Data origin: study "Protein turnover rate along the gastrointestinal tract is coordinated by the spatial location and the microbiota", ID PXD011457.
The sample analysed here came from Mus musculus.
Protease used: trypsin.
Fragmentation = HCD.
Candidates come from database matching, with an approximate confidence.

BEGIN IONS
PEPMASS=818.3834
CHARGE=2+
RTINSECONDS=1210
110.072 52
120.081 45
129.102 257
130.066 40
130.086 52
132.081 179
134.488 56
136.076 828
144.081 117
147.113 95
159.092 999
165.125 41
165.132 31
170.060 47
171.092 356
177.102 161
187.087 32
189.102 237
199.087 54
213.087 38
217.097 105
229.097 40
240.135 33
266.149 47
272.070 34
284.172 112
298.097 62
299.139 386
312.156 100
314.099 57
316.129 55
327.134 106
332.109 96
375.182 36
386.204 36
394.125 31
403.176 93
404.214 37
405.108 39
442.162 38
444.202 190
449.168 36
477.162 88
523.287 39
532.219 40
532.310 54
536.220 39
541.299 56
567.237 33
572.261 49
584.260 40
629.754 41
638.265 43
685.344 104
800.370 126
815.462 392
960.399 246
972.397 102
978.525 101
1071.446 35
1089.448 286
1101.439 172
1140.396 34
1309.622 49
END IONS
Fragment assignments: y1 = 147.11; y3 = 404.21; y4 = 532.31; y7 = 815.46; y8 = 978.53; y11 = 1309.62; b2 = 327.13; b3 = 442.16; y1-H2O = 129.10; y1-NH3 = 130.09; y3-H2O = 386.20; a2 = 299.14; DDT-H2O internal = 314.10; DDT internal = 332.11; YDD internal = 394.13; PSVKE internal = 541.30; imm. Y = 136.08
Proposed sequence: YYDDTYPSVKEQK
ID confidence: firm
Not ruled out: none
PTMs: none; Theoretical neutral mass: 1634.7464 Da; Intensity explained: 35%; Backbone bonds with an ion: 7 of 12; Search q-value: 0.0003; Protein's organism: Mus musculus; Order not shown by the fragments: D4-T5, P7-V9, E11-Q12